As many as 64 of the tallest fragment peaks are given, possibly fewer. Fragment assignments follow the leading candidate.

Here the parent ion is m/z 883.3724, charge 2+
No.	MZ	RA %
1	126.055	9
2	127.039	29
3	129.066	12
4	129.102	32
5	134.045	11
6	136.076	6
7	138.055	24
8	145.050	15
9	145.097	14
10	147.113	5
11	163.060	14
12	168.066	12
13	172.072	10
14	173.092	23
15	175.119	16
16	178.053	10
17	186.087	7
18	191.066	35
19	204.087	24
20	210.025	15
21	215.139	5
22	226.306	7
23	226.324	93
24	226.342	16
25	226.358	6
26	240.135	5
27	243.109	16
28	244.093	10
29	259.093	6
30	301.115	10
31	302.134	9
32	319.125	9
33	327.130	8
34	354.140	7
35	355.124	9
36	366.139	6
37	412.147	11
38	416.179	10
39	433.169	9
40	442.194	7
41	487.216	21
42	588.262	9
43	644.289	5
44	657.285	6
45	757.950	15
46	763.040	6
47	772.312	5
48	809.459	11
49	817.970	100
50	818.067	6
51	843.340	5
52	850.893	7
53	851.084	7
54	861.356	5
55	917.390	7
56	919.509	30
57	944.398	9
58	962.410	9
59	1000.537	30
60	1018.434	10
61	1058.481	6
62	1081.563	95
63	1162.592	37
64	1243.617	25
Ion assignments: 134.045 y1 +D, 191.066 y2 +G, 319.125 y4 +GA, 433.169 y5 +N, 173.092 b2 +TA, 302.134 b3 +E, 416.179 b4 +N, 487.216 b5 +A, 588.262 b6 +T, 861.356 b9 +SGE, 962.410 b10 +T, 244.093 y3-H2O, 301.115 y4-H2O, 657.285 b7-H2O, 843.340 b9-H2O, 944.398 b10-H2O, 145.097 a2, 186.087 GAG internal, 243.109 NGA internal
Assignment: TAENATSGETLEENGAGD
Estimated probability: 99%
Mods: none | Molecular formula: C68H108N20O35 | Calculated mass: 1764.7286 Da | Mass error: +0.9 ppm | Share of listed intensity explained: 22% | Cleavages seen: 11 of 17 | Protein match: Proliferation-associated protein 2G4 (Pa2g4, Q6AYD3) | Position in protein: 377-394 | Taxon: Rattus norvegicus | Measured neutral mass: 1764.730 Da | Order not shown by the fragments: T1-A2, S7-E9, L11-E13, G15-A16

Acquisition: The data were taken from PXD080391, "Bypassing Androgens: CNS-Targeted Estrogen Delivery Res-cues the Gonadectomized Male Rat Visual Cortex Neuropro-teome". The sample derives from Rattus norvegicus. Proteins were subjected to digestion with trypsin. Spectra from Orbitrap Exploris 480.